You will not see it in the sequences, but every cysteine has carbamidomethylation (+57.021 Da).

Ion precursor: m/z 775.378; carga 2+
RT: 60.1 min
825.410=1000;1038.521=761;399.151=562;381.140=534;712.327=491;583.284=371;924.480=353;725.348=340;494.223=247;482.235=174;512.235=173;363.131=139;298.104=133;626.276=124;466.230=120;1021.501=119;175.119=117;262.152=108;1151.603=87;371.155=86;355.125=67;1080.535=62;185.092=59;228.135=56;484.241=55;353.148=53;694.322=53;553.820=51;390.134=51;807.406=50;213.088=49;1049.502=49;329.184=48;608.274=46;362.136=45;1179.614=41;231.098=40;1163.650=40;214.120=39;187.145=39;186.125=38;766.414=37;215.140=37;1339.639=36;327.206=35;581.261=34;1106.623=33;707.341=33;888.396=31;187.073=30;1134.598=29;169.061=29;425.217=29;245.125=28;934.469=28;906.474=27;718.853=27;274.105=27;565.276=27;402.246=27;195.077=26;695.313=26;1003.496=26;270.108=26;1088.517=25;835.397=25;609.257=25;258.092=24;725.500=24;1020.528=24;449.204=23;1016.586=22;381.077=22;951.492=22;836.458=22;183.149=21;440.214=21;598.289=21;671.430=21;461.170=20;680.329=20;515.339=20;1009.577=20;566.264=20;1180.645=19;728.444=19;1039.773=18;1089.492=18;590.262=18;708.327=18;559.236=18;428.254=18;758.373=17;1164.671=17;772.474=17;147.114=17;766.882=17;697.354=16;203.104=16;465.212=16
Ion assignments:
175.119  y1 +R
262.152  y2 +S
425.217  y3 +Y
482.235  y4 +G
583.284  y5 +T
712.327  y6 +E
825.410  y7 +L
924.480  y8 +V
1038.521  y9 +N
1151.603  y10 +L
169.061  b2 +[-17.0265]-QG
298.104  b3 +E
399.151  b4 +T
512.235  b5 +L
626.276  b6 +N
725.348  b7 +V
245.125  y2-NH3
465.212  y4-NH3
565.276  y5-H2O
694.322  y6-H2O
807.406  y7-H2O
906.474  y8-H2O
1021.501  y9-NH3
381.140  b4-H2O
494.223  b5-H2O
609.257  b6-NH3
707.341  b7-H2O
270.108  a3
371.155  a4
484.241  a5
697.354  a7
186.125  int NV-CO
187.073  int GE
187.145  int TL-CO
203.104  int ET-CO
213.088  int ET-H2O
214.120  int NV
215.140  int TL
228.135  int LN
231.098  int ET
329.184  int TLN
428.254  int TLNV
Likeliest peptide: [-17.0265]-QGETLNVLETGYSR
Confidence in the match: confident, 99%
Mods: cyclisation to pyroglutamate on the N-terminus; Chemical formula: C66H104N18O25; Explained intensity: 78%; Bond coverage: 12 of 13; Residues the ladder does not order: Q1-G2

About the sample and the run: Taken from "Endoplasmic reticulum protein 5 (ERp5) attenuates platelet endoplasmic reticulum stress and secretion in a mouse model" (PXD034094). The sample is from Mus musculus. Washed mouse platelets stimulated with thrombin (0.5 U/ml, 5 min); releasate and pellet lysed in SDC, reduced, alkylated, trypsin-digested, StageTip cleanup; nanoLC C18 50 cm, 70 min gradient, Orbitrap DDA top-20 HCD. Sample conditions: genotype: wild type; material: platelet releasate; treatment: thrombin 0.5 U/ml; time: 5 min; sex: male. Digest: trypsin. Acquisition: HCD on Q Exactive HF.